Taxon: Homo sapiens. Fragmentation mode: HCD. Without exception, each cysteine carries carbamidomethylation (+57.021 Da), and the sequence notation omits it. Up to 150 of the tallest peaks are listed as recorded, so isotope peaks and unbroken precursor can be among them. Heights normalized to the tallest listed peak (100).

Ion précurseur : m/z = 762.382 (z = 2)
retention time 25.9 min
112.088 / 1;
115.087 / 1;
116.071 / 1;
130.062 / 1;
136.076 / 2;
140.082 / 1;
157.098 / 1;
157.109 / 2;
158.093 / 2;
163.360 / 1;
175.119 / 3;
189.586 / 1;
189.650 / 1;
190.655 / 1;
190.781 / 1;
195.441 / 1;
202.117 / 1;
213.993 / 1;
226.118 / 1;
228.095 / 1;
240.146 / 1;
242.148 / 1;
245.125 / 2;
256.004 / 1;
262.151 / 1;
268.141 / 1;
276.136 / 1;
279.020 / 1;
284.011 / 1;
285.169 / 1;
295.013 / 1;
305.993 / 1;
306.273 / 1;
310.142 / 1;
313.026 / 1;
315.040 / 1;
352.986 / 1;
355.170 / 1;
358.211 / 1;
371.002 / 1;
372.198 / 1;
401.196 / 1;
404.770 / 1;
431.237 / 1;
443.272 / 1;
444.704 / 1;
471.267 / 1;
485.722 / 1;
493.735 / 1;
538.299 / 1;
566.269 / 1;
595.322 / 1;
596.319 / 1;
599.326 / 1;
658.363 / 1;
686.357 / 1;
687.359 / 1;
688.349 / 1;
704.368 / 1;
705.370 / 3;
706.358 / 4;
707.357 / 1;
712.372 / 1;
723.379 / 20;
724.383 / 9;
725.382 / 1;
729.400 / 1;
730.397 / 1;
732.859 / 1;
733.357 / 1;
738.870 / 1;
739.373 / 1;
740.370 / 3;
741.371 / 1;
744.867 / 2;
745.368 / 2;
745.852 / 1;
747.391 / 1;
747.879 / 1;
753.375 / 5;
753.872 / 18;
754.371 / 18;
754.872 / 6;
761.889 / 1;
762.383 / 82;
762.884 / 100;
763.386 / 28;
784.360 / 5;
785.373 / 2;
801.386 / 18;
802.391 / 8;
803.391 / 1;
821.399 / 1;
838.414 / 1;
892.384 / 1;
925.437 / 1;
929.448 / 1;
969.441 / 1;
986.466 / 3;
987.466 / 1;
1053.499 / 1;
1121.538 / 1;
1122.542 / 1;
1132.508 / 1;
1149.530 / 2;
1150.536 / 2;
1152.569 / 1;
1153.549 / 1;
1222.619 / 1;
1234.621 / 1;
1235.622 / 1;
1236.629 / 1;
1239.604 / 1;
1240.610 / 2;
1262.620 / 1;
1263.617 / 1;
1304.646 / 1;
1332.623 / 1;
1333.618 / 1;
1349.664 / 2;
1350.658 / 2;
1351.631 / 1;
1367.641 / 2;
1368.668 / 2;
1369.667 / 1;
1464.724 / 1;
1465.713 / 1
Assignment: RQSVQSDQGYISR
Confidence: 99%
Molecular formula: C62H102N22O23; Bonds covered: 12 of 12; Source protein: Interleukin-17 receptor A (IL17RA, Q96F46); Position in protein: 787-799; Taxon: Homo sapiens
Peak identities:
762.884	prec++ isotope
762.383	prec++
763.386	prec++ 2nd isotope
723.379	y6+
801.386	b7+
753.872	prec-NH3++
754.371	prec-NH3++ isotope
724.383	y6+ isotope
802.391	b7+ isotope
754.872	prec-NH3++ 2nd isotope
753.375	prec-H2O++
784.360	b7-NH3+
706.358	y6-NH3+
175.119	y1+
705.370	y6-H2O+
986.466	b9+
157.109	y1-H2O+
1149.530	b10+
1150.536	b10+ isotope
245.125	y2-NH3+
136.076	Y immonium
1350.658	b12+ isotope
1349.664	b12+
1367.641	y12+
158.093	y1-NH3+
599.326	b5+
707.357	y6-NH3+ isotope
262.151	y2+
1121.538	a10+
987.466	b9+ isotope
1152.569	y10+
725.382	y6+ 2nd isotope
1234.621	a11+
493.735	b9++
471.267	b4+
1235.622	a11+ isotope
1239.604	y11+
686.357	b6+
372.198	b3+
803.391	b7+ 2nd isotope
969.441	b9-NH3+
1053.499	y9+
929.448	b8+
925.437	y8+
358.211	y3-NH3+
1333.618	b12-NH3+ isotope
595.322	y5+
112.088	R-NH3 immonium
1262.620	b11+
1332.623	b12-NH3+
1122.542	a10+ isotope
1236.629	a11+ 2nd isotope
443.272	a4+
538.299	y4+
268.141	b2-NH3+
1132.508	b10-NH3+
687.359	b6+ isotope
355.170	b3-NH3+
566.269	b10-H2O++
658.363	a6+
838.414	y7+
401.196	b7++
285.169	b2+